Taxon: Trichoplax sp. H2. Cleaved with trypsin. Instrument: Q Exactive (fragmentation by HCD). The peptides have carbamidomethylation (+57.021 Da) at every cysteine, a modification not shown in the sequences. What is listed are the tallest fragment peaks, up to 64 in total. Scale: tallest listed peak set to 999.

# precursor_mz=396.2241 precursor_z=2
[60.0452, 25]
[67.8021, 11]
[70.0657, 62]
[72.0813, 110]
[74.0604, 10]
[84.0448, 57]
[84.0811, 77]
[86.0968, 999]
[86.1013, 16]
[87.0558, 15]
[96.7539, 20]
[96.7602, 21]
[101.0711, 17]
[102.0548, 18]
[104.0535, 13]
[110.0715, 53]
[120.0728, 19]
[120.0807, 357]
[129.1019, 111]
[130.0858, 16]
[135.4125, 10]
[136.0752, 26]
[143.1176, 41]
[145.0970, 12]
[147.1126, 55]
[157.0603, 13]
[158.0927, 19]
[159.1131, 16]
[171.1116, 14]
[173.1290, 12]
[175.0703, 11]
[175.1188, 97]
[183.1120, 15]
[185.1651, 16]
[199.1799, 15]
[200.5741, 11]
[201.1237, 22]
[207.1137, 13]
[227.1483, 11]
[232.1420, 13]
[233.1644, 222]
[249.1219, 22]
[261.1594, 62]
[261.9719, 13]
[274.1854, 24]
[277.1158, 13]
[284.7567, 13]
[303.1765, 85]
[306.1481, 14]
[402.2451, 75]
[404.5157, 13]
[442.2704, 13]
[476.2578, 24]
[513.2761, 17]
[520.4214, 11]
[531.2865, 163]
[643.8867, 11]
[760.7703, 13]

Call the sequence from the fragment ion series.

The precursor sits at m/z 396.2241 with charge 2+, so the neutral mass is 790.434 Da.

For the y series, read from the C-terminus and start from water plus a proton (19.018):
y1 175.1188: +156.1010 = R
y2 232.1420: +57.0232 = G
y3 303.1765: +71.0345 = A
y4 402.2451: +99.0686 = V
y5 531.2865: +129.0414 = E
Spacing between the final y ion and MH+: 260.15 = a gap (could be F + L/I, in either order)

Together the steps give <260.15>EVAGR, with each open stretch written as its mass.

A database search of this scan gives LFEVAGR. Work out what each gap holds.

260.15: LF, 260.152 by calculation
The peptide's calculated mass is 790.434 Da.

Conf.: 98%
Explained peaks: 86.0968 -> imm. L/I; 120.0807 -> imm. F; 233.1644 -> a2; 531.2865 -> y5; 72.0813 -> imm. V; 175.1188 -> y1; 303.1765 -> y3; 402.2451 -> y4; 261.1594 -> b2; 84.0448 -> imm. E-H2O; 143.1176 -> int. VA-CO; 249.1219 -> int. FE-CO; 158.0927 -> y1-NH3; 102.0548 -> imm. E; 513.2761 -> y5-H2O; 171.1116 -> int. VA; 232.1420 -> y2; 277.1158 -> int. FE